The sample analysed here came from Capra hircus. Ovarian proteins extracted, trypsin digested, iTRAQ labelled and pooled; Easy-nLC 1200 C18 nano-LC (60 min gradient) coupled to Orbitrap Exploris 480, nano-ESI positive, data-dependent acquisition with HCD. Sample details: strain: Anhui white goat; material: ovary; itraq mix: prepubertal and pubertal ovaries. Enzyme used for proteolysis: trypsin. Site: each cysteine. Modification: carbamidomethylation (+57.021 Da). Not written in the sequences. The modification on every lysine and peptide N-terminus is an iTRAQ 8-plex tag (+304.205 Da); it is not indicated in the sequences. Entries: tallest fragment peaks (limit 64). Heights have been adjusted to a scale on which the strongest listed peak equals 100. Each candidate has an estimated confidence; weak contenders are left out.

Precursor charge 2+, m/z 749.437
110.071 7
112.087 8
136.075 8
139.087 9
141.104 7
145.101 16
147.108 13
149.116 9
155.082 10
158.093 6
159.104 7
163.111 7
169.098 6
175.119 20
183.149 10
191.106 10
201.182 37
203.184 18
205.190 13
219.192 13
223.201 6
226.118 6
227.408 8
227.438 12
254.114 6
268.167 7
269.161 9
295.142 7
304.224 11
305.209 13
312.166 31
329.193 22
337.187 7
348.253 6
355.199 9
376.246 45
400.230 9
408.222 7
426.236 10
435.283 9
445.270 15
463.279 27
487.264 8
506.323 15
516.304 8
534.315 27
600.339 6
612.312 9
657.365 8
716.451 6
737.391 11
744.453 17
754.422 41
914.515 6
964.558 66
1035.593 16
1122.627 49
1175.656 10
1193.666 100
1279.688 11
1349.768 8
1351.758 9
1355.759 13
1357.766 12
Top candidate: ASAPLPGLSAPGR
Posterior probability: 99%
Modified residues: only the fixed ones; Intensity explained: 54%; Backbone bonds with an ion: 10 of 12; Neutral mass: 1496.859 Da
Assigned peaks:
ion	m/z
immonium R-NH3	112.087
int AP-CO	141.104
int PG	155.082
y1-NH3	158.093
int AP	169.098
y1	175.119
int APG	226.118
int LPG	268.167
y3-NH3	312.166
y3	329.193
a1	348.253
int PGLS	355.199
b1	376.246
y4	400.230
int PGLSA	426.236
a2	435.283
b2-H2O	445.270
b2	463.279
y5	487.264
a3	506.323
b3-H2O	516.304
b3	534.315
y6	600.339
y7	657.365
y8-NH3	737.391
b5	744.453
y8	754.422
y10	964.558
y11	1035.593
y12	1122.627